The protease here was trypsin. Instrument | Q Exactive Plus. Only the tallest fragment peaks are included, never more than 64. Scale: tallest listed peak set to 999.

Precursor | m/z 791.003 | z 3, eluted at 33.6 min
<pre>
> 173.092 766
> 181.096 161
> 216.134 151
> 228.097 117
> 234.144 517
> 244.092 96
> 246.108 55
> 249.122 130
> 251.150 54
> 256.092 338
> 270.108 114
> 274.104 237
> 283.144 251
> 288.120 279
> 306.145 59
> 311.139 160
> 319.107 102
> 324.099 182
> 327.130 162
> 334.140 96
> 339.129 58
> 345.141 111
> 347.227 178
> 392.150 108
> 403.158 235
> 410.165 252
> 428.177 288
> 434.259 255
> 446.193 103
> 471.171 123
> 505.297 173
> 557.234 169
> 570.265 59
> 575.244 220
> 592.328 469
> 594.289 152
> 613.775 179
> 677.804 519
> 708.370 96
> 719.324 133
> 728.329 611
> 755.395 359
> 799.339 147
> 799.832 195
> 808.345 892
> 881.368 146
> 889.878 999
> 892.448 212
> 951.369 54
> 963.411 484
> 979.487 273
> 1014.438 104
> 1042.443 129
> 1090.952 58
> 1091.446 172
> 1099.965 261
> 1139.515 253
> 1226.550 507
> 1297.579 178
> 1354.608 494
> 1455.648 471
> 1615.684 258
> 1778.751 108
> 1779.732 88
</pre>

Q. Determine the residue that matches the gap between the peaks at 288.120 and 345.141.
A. The observed gap, 57.021, agrees with the residue mass of glycine (G), 57.021.

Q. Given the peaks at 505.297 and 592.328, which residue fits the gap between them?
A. The two peaks differ by 87.031; this matches serine (S), residue mass 87.032.

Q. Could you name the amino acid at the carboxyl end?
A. It is lysine (K).

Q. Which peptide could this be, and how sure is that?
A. TADGTFYC[+57.0215]TGASC[+57.0215]SHYSASLSK, near certain

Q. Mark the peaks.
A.
mz,ion
234.144,y2
347.227,y3
434.259,y4
505.297,y5
592.328,y6
755.395,y7
892.448,y8
979.487,y9
1139.515,y10
570.265,y10²⁺
1226.550,y11
613.775,y11²⁺
1297.579,y12
1354.608,y13
677.804,y13²⁺
1455.648,y14
728.329,y14²⁺
1615.684,y15
808.345,y15²⁺
1778.751,y16
889.878,y16²⁺
963.411,y17²⁺
1042.443,y19²⁺
1099.965,y20²⁺
173.092,b2
288.120,b3
345.141,b4
446.193,b5
216.134,y2-H2O
719.324,y14-H2O²⁺
799.339,y15-H2O²⁺
799.832,y15-NH3²⁺
881.368,y16-NH3²⁺
1090.952,y20-H2O²⁺
1091.446,y20-NH3²⁺
270.108,b3-H2O
327.130,b4-H2O
428.177,b5-H2O
575.244,b6-H2O
228.097,int(SAS-H2O)
244.092,int(ADG)
246.108,int(SAS)
249.122,int(TF)
256.092,int(DGT-H2O)
274.104,int(DGT)
283.144,int(FY-CO)
306.145,int(GTF)
311.139,int(FY)
319.107,int(C[+57.0215]TG)
324.099,int(YC[+57.0215])
471.171,int(FYC[+57.0215])

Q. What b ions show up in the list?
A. b2, b3, b4 and b5.

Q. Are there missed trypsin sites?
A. The peptide contains none.